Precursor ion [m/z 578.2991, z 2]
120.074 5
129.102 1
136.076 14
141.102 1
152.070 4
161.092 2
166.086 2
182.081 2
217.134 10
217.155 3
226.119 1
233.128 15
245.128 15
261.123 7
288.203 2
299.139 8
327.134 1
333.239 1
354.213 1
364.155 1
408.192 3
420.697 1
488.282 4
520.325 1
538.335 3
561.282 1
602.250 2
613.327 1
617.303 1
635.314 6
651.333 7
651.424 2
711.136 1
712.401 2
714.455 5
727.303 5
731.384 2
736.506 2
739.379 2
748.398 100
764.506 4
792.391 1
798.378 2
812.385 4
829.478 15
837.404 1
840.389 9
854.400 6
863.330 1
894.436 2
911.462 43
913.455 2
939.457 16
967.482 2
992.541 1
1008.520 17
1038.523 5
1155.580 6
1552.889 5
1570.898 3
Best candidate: FPYPYAERL [0.99]
Mods: none | Molecular formula: C57H78N12O14 | Calculated mass: 1154.5760 Da | Precursor mass error: +6.6 ppm | Cleavages seen: 5 of 8 | Protein: Glutamate receptor ionotropic, NMDA 2D (GRIN2D, O15399) | Neutral mass: 1154.584 Da
Marked peaks:
y2	288.203
y4	488.282
y6	748.398
y7	911.462
y8	1008.520
b2	245.128
b3	408.192
y7-NH3	894.436
a2	217.134
prec	1155.580
int(PY-CO)	233.128
int(PY)	261.123
int(PYAER)	617.303
immonium Y	136.076

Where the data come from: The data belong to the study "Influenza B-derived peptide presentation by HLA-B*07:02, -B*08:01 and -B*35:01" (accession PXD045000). Organism of origin: Homo sapiens. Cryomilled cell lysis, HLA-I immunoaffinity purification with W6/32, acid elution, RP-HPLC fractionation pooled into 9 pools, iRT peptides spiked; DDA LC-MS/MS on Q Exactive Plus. Experimental condition: strain: C1R.B*35:01; material: B-lymphoblastoid cells; genotype: transfected with HLA-B*35:01; treatment: uninfected; extract: HLA class I peptides immunopurified with W6/32 antibody; fraction: pool 4. Undigested sample; no protease applied.